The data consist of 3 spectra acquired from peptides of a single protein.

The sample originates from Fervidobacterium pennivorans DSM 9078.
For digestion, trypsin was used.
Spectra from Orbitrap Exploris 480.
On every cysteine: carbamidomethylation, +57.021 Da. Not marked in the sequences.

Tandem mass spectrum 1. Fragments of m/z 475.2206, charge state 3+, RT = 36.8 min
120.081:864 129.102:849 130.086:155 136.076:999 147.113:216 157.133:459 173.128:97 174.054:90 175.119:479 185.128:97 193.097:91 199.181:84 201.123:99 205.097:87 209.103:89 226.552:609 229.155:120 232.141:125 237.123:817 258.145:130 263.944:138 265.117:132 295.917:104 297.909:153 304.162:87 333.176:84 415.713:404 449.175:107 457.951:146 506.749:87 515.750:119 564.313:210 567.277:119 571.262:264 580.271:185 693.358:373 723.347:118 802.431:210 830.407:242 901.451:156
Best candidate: TYEEAHEFIER
Estimated confidence: 99%
Peak annotations:
175.119	y1 +R
304.162	y2 +E
564.313	y4 +FI
693.358	y5 +E
830.407	y6 +H
415.713	y6²⁺
901.451	y7 +A
515.750	y8²⁺ +E
580.271	y9²⁺ +E
265.117	b2 +TY
506.749	y8-H2O²⁺
571.262	y9-H2O²⁺
237.123	a2
209.103	int. AH
120.081	imm(F)
136.076	imm(Y)

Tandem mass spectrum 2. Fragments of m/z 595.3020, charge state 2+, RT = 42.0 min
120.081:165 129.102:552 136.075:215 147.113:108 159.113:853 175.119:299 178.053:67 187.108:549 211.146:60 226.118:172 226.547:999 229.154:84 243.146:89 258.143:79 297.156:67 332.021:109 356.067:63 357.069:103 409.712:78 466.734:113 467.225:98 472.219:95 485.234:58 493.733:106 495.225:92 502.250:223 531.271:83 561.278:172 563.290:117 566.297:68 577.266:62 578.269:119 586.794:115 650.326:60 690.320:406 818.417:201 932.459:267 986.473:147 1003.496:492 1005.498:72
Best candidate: SVANKEEWAR
Estimated confidence: 99%
Peak annotations:
175.119	y1 +R
561.278	y4 +EWA
690.320	y5 +E
818.417	y6 +K
409.712	y6²⁺
932.459	y7 +N
466.734	y7²⁺
1003.496	y8 +A
502.250	y8²⁺
187.108	b2 +SV
258.143	b3 +A
986.473	y8-NH3
493.733	y8-NH3²⁺
159.113	a2
586.794	parent-NH3²⁺
243.146	int. NK

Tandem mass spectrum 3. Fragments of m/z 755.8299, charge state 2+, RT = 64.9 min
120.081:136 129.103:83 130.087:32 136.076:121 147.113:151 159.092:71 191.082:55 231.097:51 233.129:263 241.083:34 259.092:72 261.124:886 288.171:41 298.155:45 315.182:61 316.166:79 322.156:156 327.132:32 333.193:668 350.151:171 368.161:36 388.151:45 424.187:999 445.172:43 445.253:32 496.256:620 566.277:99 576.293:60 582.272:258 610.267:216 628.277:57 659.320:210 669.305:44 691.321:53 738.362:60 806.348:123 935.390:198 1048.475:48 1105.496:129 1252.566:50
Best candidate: EEFGLEDDMAAAGR
Estimated confidence: 99%
Peak annotations:
445.253	y5
576.293	y6 +M
691.321	y7 +D
806.348	y8 +D
935.390	y9 +E
1048.475	y10 +L
1105.496	y11 +G
1252.566	y12 +F
259.092	b2 +EE
241.083	b2-H2O
388.151	b3-H2O
445.172	b4-H2O
231.097	a2
120.081	imm(F)

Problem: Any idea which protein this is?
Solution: Hydrogenase, Fe-only (Ferpe_0862, H9UBT3).

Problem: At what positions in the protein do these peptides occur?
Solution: EEFGLEDDMAAAGR (235-248), TYEEAHEFIER (272-282), SVANKEEWAR (603-612).

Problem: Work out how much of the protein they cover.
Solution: The peptides include 35 of the 668 residues of the protein (5%).